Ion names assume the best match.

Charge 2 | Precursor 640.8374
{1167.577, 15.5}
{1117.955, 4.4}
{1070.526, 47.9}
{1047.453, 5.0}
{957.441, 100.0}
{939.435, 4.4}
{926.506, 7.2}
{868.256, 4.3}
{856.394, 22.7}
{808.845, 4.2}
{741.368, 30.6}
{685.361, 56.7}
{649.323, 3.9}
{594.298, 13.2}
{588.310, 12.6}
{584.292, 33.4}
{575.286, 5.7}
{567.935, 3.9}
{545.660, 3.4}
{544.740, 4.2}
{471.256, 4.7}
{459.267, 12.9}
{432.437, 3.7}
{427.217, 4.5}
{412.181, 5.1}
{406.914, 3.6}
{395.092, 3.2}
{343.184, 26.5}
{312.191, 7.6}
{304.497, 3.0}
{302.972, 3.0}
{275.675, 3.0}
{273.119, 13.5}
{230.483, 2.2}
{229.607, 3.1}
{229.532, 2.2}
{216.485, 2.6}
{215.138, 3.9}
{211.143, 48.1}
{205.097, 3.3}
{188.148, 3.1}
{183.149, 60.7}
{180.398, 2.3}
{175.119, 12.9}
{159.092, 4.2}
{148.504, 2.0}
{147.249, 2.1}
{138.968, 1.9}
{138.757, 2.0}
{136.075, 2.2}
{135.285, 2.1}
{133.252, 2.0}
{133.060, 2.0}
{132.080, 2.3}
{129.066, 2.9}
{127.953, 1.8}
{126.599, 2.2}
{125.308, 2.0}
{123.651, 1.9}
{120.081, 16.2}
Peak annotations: y1+ at 175.119 | y5+ at 594.298 | y6+ at 741.368 | y7+ at 856.394 | y8+ at 957.441 | y9+ at 1070.526 | y10+ at 1167.577 | y10++ at 584.292 | b2+ at 211.143 | y8-H2O+ at 939.435 | y10-H2O++ at 575.286 | a2+ at 183.149 | internal GF at 205.097 | internal LT at 215.138 | internal TNG at 273.119 | internal PLT at 312.191 | internal PLTD at 427.217 | F immonium at 120.081
Best match: IPLTDFTNGFR (near certain, 99%)
Mods: none
Calculated monoisotopic mass: 1279.6561 Da
Precursor error: +3.2 ppm
Bonds covered: 7 of 10
Species: Candidatus Thiodictyon
Precursor neutral mass: 1279.660 Da
Order not shown by the fragments: T7-F10

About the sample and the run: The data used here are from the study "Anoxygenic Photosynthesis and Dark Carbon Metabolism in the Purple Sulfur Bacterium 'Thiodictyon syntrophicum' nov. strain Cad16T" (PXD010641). Species of origin: Candidatus Thiodictyon syntrophicum str. Cad16. Purple sulfur bacterium str. Cad16T cultures were incubated in dialysis bags in the Lake Cadagno chemocline for three months. Samples were taken during day (light) and night (dark) to compare the proteome by label-free quantitative proteomics. Experimental condition: strain: Cad16T; genome: GCA_002813775.1; material: cells from in situ dialysis bag culture; medium: autotrophic Pfennig's medium II; setting: Lake Cadagno chemocline, in situ. Protein digestion was performed with trypsin. Fragmentation by HCD; spectra measured on Q Exactive.